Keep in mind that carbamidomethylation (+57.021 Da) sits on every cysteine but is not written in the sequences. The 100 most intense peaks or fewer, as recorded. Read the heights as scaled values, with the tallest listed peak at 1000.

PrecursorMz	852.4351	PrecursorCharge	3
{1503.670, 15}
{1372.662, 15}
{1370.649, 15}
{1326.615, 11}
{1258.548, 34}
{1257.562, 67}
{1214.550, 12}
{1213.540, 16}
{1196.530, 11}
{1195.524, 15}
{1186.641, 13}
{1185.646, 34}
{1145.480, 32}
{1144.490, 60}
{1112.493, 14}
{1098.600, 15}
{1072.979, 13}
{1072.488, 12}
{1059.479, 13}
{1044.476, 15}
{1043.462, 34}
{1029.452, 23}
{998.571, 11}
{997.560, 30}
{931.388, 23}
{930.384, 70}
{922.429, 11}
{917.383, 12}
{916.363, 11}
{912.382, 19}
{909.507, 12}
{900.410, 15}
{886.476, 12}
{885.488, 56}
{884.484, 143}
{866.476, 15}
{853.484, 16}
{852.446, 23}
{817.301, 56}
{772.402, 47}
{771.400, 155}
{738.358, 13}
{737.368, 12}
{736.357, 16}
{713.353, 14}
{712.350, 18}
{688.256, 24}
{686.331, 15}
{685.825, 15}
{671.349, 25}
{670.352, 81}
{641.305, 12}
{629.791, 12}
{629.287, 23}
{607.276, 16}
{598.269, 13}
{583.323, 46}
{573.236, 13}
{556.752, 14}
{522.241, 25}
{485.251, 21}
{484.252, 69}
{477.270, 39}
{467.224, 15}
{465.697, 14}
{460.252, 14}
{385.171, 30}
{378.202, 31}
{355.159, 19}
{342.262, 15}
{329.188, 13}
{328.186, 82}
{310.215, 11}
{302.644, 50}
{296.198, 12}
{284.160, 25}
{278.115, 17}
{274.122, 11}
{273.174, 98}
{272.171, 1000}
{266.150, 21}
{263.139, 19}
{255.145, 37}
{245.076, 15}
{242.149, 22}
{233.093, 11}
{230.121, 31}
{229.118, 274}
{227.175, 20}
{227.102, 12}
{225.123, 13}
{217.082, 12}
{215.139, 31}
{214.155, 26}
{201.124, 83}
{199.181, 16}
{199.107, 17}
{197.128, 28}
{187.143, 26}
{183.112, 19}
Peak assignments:
- 272.171: y2
- 484.252: y4
- 583.323: y5
- 670.352: y6
- 771.400: y7
- 884.484: y8
- 997.560: y9
- 1185.646: y11
- 229.118: b2
- 328.186: b3
- 712.350: b7
- 900.410: b9
- 1144.490: b11
- 1257.562: b12
- 1370.649: b13
- 255.145: y2-NH3
- 467.224: y4-NH3
- 866.476: y8-H2O
- 201.124: a2
- 187.143: internal TI-CO
- 197.128: internal VP
- 199.107: internal PT
- 199.181: internal LI-CO
- 215.139: internal TI
- 217.082: internal DE-CO
- 227.175: internal LI
- 245.076: internal DE
- 266.150: internal SVP-H2O
- 284.160: internal SVP
- 385.171: internal PTGE
- 573.236: internal PTGEGM
- 230.121: b2 13C
- 273.174: y2 13C
- 329.188: b3 13C
- 485.251: y4 13C
- 671.349: y6 13C
- 713.353: b7 13C
- 772.402: y7 13C
- 885.488: y8 13C
- 998.571: y9 13C
- 1186.641: y11 13C
Ranking:
1. VEVPTGEGMDELISTILTSVPDPR	confident
Precursor mass error: -0.1 ppm; Intensity explained: 71%; Protein: Selenocysteine specific elongation factor (EmuJ_000516300, A0A068Y6H5); Species: Echinococcus multilocularis

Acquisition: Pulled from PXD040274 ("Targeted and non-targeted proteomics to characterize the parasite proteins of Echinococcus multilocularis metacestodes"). The material is from Echinococcus multilocularis. Recorded for this sample: material: metacestode vesicle tissue; method: nanoLC C18, Q Exactive, data-dependent label-free. Digested with trypsin. Ions fragmented via HCD.